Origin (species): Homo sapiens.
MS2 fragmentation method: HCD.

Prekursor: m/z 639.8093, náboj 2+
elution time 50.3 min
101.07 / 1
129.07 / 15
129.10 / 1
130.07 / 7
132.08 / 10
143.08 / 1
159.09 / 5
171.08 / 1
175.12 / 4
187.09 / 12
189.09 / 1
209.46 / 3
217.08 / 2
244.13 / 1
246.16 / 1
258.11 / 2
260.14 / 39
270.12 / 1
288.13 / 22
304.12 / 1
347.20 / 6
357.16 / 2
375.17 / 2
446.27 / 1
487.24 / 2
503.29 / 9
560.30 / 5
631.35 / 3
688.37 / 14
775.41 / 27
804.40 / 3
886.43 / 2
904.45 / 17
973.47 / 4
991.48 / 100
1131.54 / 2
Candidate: TWSESGQGVTAR (confident)
PTMs: none | Molecular formula: C53H83N17O20 | Monoisotopic mass: 1277.6000 Da | Backbone bonds with an ion: 10 of 11 | Organism: Homo sapiens
Fragment matches: y10 = 991.48, a2 = 260.14, y8 = 775.41, b2 = 288.13, y9 = 904.45, y7 = 688.37, y5 = 503.29, y3 = 347.20, W immonium = 159.09, y1 = 175.12, y10-H2O = 973.47, y6 = 631.35, b3 = 375.17, int(SE) = 217.08, b3-H2O = 357.16, y9-H2O = 886.43, y10-H2O++ = 487.24, y2 = 246.16, b2-H2O = 270.12, int(SE-CO) = 189.09, y4 = 446.27, Q immonium = 101.07, int(SES) = 304.12